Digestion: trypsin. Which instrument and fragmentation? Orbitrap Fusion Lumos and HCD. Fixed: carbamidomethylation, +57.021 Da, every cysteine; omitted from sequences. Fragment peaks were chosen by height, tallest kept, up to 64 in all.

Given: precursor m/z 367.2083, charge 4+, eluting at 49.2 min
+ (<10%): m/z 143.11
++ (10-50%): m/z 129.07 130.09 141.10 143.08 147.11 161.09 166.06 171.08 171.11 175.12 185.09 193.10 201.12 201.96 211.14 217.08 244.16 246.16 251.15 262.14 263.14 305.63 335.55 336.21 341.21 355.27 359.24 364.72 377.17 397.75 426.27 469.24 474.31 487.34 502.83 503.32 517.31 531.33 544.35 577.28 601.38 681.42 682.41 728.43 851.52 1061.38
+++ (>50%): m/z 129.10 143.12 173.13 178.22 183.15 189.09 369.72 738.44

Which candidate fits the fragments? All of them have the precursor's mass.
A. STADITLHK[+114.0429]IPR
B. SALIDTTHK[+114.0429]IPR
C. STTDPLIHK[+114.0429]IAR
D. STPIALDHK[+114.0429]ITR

C = STTDPLIHK[+114.0429]IAR. Matched b and y ions per candidate: 2 for A, 1 for B, 10 for C and 2 for D.

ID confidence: 99%
Ion assignments:
369.72,y5(2+)
738.44,y5
189.09,b2
601.38,y4
531.33,y8(2+)
851.52,y6
171.08,b2-H2O
161.09,a2
359.24,y3
262.14,a3
175.12,y1
426.27,y6(2+)
246.16,y2